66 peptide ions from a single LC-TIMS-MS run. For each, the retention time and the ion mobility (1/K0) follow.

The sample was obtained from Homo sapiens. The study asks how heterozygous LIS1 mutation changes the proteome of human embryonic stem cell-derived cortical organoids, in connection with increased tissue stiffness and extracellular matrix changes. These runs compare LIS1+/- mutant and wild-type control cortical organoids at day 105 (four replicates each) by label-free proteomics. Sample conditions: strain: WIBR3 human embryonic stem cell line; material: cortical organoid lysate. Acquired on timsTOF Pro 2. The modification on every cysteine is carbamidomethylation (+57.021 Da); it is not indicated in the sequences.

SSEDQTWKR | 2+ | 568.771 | 4.3 min | 0.847
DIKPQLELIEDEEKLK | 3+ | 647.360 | 54.2 min | 0.916
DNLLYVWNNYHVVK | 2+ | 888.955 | 63.0 min | 1.119
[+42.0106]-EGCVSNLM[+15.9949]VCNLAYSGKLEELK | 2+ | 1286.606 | 84.0 min | 1.316
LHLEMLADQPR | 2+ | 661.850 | 41.8 min | 0.954
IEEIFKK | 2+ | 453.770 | 17.6 min | 0.763
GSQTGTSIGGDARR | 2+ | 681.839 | 4.2 min | 0.961
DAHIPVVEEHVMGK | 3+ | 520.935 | 36.0 min | 0.801
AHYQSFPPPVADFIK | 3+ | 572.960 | 61.6 min | 0.756
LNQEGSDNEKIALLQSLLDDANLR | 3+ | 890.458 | 80.8 min | 0.943
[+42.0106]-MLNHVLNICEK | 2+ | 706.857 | 50.9 min | 0.962
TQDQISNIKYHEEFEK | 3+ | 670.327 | 28.8 min | 0.886
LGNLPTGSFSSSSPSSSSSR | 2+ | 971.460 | 39.4 min | 1.094
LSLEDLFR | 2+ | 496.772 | 73.7 min | 0.824
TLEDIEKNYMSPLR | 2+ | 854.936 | 55.6 min | 1.072
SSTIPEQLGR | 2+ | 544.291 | 25.3 min | 0.825
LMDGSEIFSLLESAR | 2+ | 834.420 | 89.0 min | 1.025
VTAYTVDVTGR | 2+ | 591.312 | 32.0 min | 0.866
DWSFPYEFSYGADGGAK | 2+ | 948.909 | 72.9 min | 1.066
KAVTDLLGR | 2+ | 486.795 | 27.3 min | 0.819
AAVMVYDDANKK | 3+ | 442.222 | 15.4 min | 0.709
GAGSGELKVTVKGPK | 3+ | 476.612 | 15.3 min | 0.759
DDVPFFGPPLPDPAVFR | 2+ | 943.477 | 91.2 min | 1.081
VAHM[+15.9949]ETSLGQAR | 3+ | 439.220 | 7.8 min | 0.714
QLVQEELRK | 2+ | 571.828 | 15.2 min | 0.879
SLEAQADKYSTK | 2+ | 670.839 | 14.1 min | 0.960
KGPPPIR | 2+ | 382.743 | 3.7 min | 0.706
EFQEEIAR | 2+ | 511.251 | 23.0 min | 0.830
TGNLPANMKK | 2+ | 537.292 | 7.7 min | 0.838
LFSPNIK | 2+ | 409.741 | 30.3 min | 0.732
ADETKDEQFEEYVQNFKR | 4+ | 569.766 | 46.6 min | 0.791
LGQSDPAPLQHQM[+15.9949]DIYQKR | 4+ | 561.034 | 26.8 min | 0.815
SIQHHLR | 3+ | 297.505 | 2.1 min | 0.611
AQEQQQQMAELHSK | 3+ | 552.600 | 10.8 min | 0.809
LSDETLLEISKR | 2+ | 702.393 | 43.6 min | 0.998
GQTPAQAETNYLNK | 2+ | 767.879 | 26.2 min | 0.986
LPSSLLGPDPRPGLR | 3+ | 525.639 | 46.3 min | 0.820
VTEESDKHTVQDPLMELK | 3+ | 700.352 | 39.8 min | 0.880
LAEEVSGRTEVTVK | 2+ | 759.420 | 57.5 min | 1.050
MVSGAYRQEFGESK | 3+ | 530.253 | 21.8 min | 0.788
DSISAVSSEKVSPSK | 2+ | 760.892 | 21.1 min | 1.012
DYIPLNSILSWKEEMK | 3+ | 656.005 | 75.0 min | 0.907
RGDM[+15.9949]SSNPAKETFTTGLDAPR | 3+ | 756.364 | 32.2 min | 0.916
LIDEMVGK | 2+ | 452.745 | 30.3 min | 0.759
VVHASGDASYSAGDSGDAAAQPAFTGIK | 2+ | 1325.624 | 39.9 min | 1.256
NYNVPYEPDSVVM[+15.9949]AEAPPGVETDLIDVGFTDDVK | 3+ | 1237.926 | 91.7 min | 1.095
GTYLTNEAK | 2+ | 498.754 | 12.6 min | 0.825
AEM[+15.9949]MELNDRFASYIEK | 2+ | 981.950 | 52.6 min | 1.112
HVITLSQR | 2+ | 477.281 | 11.4 min | 0.798
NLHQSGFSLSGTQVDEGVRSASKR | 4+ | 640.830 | 34.0 min | 0.892
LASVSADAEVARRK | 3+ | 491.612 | 13.8 min | 0.757
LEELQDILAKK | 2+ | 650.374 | 47.2 min | 0.942
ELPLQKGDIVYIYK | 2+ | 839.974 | 54.9 min | 1.068
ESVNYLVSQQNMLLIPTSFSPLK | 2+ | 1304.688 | 91.4 min | 1.293
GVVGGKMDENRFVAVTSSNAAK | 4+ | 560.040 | 35.1 min | 0.816
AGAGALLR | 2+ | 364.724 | 16.1 min | 0.708
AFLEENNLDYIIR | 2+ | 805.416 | 66.4 min | 1.027
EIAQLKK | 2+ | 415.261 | 6.5 min | 0.738
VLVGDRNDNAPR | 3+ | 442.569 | 11.3 min | 0.732
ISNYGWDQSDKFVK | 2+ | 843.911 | 40.5 min | 1.027
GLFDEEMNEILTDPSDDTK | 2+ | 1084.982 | 77.1 min | 1.151
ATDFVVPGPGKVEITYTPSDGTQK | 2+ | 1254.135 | 55.7 min | 1.242
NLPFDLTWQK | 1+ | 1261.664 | 65.5 min | 1.520
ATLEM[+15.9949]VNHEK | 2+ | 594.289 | 7.3 min | 0.891
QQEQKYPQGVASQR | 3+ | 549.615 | 9.6 min | 0.779
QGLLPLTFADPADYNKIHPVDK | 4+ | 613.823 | 65.1 min | 0.817